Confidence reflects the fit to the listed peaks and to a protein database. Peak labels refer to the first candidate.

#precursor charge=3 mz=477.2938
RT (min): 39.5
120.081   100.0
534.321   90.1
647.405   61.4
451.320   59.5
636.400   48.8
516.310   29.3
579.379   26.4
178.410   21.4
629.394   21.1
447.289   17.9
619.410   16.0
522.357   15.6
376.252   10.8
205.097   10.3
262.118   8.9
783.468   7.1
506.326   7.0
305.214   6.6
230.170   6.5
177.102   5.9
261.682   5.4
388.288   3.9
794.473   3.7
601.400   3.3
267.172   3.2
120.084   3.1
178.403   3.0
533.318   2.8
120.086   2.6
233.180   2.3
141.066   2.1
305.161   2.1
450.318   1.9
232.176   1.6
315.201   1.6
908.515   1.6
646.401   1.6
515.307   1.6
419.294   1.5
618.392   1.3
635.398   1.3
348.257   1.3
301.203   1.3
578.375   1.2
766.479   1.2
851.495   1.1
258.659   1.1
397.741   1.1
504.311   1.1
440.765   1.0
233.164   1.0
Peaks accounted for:
y1 +K(tmtpro) 451.320
y2 +A 522.357
y2 2+ 261.682
y3 +G 579.379
y4 +G 636.400
y5 +F 783.468
b1 +(tmtpro)-A 376.252
b2 +A 447.289
b3 +S 534.321
b4 +I 647.405
b5 +F 794.473
b6 +G 851.495
b7 +G 908.515
y4-H2O 618.392
b3-H2O 516.310
b4-H2O 629.394
a1 348.257
a2 419.294
a3 506.326
a4 619.410
a5 766.479
FG-CO internal 177.102
FG internal 205.097
FGG internal 262.118
immonium F 120.081
cleaved tag 305.214
Candidate: (tmtpro)-AASIFGGAK(tmtpro)
Est. probability: 99%
Calculated mass: 1428.8586 Da
Mass error: +0.7 ppm
Backbone bonds with an ion: 8 of 8
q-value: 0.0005
Observed mass: 1428.860 Da
Order taken from the database: none

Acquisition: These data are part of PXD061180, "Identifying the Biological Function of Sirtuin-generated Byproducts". Sample from Homo sapiens. Experimental condition: strain: HCT116; material: cell lysate; extract: soluble fraction after 48-58 °C heat gradient; multiplexed treatments: water control, O-acetyl-ADP-ribose, ADP-ribose, nicotinamide, NAD, AMP (1 mM each). Enzyme: trypsin. The peptide ions were fragmented by HCD; the mass spectrometer was Orbitrap Fusion Lumos.